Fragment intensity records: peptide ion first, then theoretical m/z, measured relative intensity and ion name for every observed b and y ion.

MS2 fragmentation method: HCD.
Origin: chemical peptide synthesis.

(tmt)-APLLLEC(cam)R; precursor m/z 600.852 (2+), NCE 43
175.119 509 y1
301.207 999 b1
335.150 999 y2
398.260 150 b2
464.192 80 y3
511.344 639 b3
577.276 110 y4
624.428 629 b4
690.360 130 y5
737.512 130 b5
803.444 60 y6
866.555 70 b6
900.497 360 y7

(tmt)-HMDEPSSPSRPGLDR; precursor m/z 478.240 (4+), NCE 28
175.119 100 y1
184.118 40 b1 2+
249.638 10 b2 2+
279.156 10 y5 2+
299.835 30 y8 3+
307.152 679 b3 2+
367.229 300 b1
371.673 350 b4 2+
390.207 380 y11 3+
400.722 20 y7 2+
420.200 100 b5 2+
449.249 350 y8 2+
463.716 30 b6 2+
492.765 250 y9 2+
498.270 60 b2
536.281 500 y10 2+
557.304 60 y5
584.807 999 y11 2+
613.297 190 b3
649.328 130 y12 2+
706.842 150 y13 2+
742.339 260 b4

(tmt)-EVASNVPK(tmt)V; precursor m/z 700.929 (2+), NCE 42
359.213 679 b1
458.281 330 b2
475.344 70 y2
529.318 240 b3
572.397 999 y3
616.350 210 b4
642.390 30 b8 2+
671.465 80 y4
730.393 549 b5
785.508 30 y5
829.462 210 b6
872.540 40 y6
943.577 50 y7
1042.646 20 y8

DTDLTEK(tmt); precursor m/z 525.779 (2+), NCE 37
217.082 140 b2
332.109 380 b3
376.276 490 y1
505.318 639 y2
606.366 999 y3
719.450 210 y4
834.477 150 y5

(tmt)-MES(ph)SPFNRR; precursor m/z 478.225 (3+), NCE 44
166.114 40 y2 2+
175.119 999 y1
223.135 50 y3 2+
296.669 30 y4 2+
331.220 30 y2
345.196 210 y5 2+
361.211 679 b1
388.712 80 y6 2+
445.263 50 y3
490.253 240 b2
592.331 40 y4
689.384 40 y5

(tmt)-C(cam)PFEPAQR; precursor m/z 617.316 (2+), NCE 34
175.119 430 y1
303.178 30 y2
390.201 999 b1
422.719 20 y7 2+
471.267 829 y4
487.254 20 b2
600.310 30 y5
634.322 90 b3
747.378 20 y6
763.365 500 b4
844.431 420 y7
860.417 10 b5
931.455 70 b6
1059.513 50 b7

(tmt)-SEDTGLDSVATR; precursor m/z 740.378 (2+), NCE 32
175.119 270 y1
276.167 40 y2
317.202 110 b1
347.204 40 y3
446.245 130 b2
533.304 999 y5
561.272 669 b3
648.331 50 y6
662.319 90 b4
719.341 180 b5
761.415 20 y7
818.437 80 y8
832.425 100 b6
919.484 599 y9
947.452 729 b7
1034.484 270 b8
1133.552 120 b9
1163.554 80 y11
1204.589 120 b10
1305.637 90 b11

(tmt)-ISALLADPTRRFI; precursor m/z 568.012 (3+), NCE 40
343.254 100 b1
395.240 999 y6 2+
430.286 80 b2
435.271 20 y3
501.323 240 b3
614.407 270 b4
680.391 20 y12 2+
727.492 70 b5
789.473 30 y6
798.529 30 b6
913.556 130 b7

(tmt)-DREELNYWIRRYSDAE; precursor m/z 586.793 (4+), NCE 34
148.060 999 y1
219.098 333 y2
251.153 333 b2 2+
315.674 166 b3 2+
345.197 500 b1
380.195 500 b4 2+
493.759 666 b6 2+
575.291 999 b7 2+
667.326 500 y15 3+
668.330 333 b8 2+
679.828 333 y10 2+
709.359 166 b14 3+
736.849 500 y11 2+
793.392 500 y12 2+
857.913 166 y13 2+

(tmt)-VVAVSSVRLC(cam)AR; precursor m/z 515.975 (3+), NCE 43
175.119 999 y1
246.156 70 y2
329.239 380 b1
387.724 70 y6 2+
406.187 130 y3
428.307 529 b2
499.344 949 b3
514.327 90 b8 2+
519.271 300 y4
524.290 30 y9 2+
559.809 100 y10 2+
598.413 220 b4
609.343 220 y11 2+
650.884 60 b10 2+
675.372 60 y5
685.445 110 b5
686.403 140 b11 2+
772.477 70 b6

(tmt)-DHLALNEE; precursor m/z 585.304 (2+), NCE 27
148.060 30 y1
277.103 100 y2
333.692 480 b4 2+
345.197 70 b1
390.234 340 b5 2+
391.146 250 y3
447.256 729 b6 2+
482.256 130 b2
504.230 100 y4
511.777 999 b7 2+
575.267 70 y5
595.340 270 b3
666.377 490 b4
779.461 460 b5
825.410 40 y7
893.504 160 b6

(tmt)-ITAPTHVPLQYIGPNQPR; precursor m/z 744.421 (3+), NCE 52
175.119 120 y1
272.172 160 y2
343.254 649 b1
400.230 10 y3
425.753 20 b6 2+
444.302 829 b2
514.273 10 y4
515.339 999 b3
580.355 10 b9 2+
611.326 50 y5
612.392 130 b4
668.347 100 y6
713.440 270 b5
781.432 50 y7
944.495 20 y8
1072.553 10 y9
1282.690 10 y11